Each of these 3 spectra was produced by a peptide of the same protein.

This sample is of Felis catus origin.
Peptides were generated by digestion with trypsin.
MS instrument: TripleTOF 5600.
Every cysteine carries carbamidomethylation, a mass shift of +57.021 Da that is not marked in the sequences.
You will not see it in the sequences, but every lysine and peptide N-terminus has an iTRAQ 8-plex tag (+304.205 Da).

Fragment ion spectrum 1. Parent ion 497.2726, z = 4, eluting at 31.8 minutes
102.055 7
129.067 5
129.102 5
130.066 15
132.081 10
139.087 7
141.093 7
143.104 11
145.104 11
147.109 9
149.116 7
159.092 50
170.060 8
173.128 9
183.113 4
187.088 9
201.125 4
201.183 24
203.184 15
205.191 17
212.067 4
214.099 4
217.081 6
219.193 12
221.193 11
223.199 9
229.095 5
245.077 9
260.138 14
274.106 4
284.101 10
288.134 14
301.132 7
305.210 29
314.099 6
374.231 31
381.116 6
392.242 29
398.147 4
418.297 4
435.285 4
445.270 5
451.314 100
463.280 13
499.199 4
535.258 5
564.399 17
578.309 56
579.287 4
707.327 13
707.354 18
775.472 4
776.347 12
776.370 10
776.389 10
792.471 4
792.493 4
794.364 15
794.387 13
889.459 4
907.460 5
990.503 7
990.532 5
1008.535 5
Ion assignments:
y1: 451.31
y2: 564.40
y4: 792.49
b1: 392.24
b2: 463.28
b3: 578.31
b4: 707.35
b5: 794.39
b6: 907.46
b7: 1008.54
y4-NH3: 775.47
b2-H2O: 445.27
b5-H2O: 776.37
b6-H2O: 889.46
b7-H2O: 990.50
a2: 435.29
int(SL-CO): 173.13
int(SL-H2O): 183.11
int(SL): 201.13
int(ES): 217.08
int(NN): 229.10
int(DE): 245.08
int(TW-CO): 260.14
int(TW): 288.13
imm(E): 102.06
imm(W): 159.09
cleaved tag: 305.21
Leading candidate: SADESLTWNNLK
Match confidence: high
Could also be: -

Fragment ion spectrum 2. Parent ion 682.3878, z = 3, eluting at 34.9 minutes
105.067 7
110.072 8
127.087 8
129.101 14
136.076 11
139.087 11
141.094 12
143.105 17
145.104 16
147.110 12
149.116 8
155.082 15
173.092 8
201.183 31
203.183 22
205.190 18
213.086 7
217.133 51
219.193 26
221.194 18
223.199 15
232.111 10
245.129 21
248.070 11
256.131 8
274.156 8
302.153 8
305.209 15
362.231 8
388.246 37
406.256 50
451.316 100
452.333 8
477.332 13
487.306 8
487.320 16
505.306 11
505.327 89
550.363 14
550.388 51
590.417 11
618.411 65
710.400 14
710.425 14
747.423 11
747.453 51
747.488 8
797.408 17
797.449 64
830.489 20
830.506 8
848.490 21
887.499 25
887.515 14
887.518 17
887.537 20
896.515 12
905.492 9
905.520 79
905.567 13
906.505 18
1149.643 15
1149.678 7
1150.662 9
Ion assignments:
y1: 451.32
y2: 550.39
y4: 797.45
y5: 896.52
b1: 406.26
b2: 505.33
b3: 618.41
b4: 747.45
b6: 905.52
b8: 1149.64
b2-H2O: 487.32
b5-H2O: 830.49
b6-H2O: 887.52
a2: 477.33
a3: 590.42
int(GP-CO): 127.09
int(GP): 155.08
int(PF-CO): 217.13
int(PF): 245.13
int(SC): 248.07
int(TGP): 256.13
cleaved tag: 305.21
Leading candidate: TVLETGPFVSCVK
Match confidence: high
Could also be: -

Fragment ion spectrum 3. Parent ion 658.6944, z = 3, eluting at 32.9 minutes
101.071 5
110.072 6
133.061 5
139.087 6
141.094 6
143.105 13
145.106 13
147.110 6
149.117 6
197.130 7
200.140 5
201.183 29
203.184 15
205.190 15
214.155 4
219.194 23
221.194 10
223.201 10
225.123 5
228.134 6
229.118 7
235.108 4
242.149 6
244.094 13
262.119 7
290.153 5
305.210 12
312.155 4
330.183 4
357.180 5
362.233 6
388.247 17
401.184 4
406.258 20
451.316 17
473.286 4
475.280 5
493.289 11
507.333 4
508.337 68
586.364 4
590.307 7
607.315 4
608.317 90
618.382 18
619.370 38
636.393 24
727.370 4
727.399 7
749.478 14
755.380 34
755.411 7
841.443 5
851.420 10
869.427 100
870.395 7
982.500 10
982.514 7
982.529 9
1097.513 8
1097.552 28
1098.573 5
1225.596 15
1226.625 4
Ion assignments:
y1: 451.32
y2: 508.34
y3: 636.39
y4: 749.48
b1: 406.26
b2: 493.29
b3: 608.32
b4: 755.38
b5: 869.43
b6: 982.51
b8: 1225.60
y3-H2O: 618.38
y3-NH3: 619.37
b2-H2O: 475.28
b3-H2O: 590.31
b5-H2O: 851.42
int(NL-CO): 200.14
int(QL-CO): 214.16
int(NL): 228.13
int(LD): 229.12
int(QL): 242.15
int(DQ): 244.09
int(FN): 262.12
imm(Q): 101.07
cleaved tag: 305.21
Leading candidate: TSDFNLDQLQGK
Match confidence: high
Could also be: -

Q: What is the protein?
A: Serotransferrin (TF, A0ABI7XZV6).

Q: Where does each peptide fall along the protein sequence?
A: TVLETGPFVSCVK (48-60), TSDFNLDQLQGK (123-134), SADESLTWNNLK (460-471).

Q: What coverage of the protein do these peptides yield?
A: 37 of the 708 residues, or 5%.